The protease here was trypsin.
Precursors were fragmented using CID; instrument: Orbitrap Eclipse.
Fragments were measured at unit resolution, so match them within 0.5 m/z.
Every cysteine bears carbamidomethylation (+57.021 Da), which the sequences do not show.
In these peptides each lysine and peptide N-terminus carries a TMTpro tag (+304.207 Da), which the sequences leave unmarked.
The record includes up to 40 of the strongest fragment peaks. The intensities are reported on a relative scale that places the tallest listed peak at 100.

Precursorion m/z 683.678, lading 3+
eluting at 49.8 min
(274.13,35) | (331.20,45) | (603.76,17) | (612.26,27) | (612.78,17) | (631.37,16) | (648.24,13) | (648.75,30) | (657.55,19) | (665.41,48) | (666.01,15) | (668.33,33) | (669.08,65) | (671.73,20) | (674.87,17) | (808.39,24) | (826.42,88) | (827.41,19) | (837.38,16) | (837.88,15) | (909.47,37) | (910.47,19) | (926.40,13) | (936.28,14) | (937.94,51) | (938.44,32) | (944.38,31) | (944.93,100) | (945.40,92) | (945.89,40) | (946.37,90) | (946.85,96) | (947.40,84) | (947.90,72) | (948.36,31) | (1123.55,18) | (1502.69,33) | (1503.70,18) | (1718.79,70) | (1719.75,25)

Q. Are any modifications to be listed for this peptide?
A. No, nothing to report.

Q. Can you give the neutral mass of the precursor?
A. Take the m/z, subtract 1.00728, multiply what remains by 3, and you get 2048.012 Da.

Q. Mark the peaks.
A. 331.20 is y2 +RR, 274.13 is y4^2 +TD, 926.40 is y7 +TYD, 612.26 is y10^2 +PTV, 837.38 is y14^2, 668.33 is b3 +AYE, 826.42 is b5 +GT, 1123.55 is b8 +PTV, 1502.69 is b11 +TYD, 1718.79 is b13 +TD, 937.94 is b14^2 +R, 808.39 is b5-18 or y6-17, 827.41 is b5 M+1, 1503.70 is b11 M+1, 1719.75 is b13 M+1

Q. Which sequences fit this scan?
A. AYEGTPTVTYDTDRR
Conf.: 99%

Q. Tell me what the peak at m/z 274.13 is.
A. m/z 274.13 = y4^2; the last 4 residues (TDRR), charge 2+.

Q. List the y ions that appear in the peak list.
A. y2, y4, y7, y10 and y14.

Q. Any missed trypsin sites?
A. The sequence shows 1: after R14.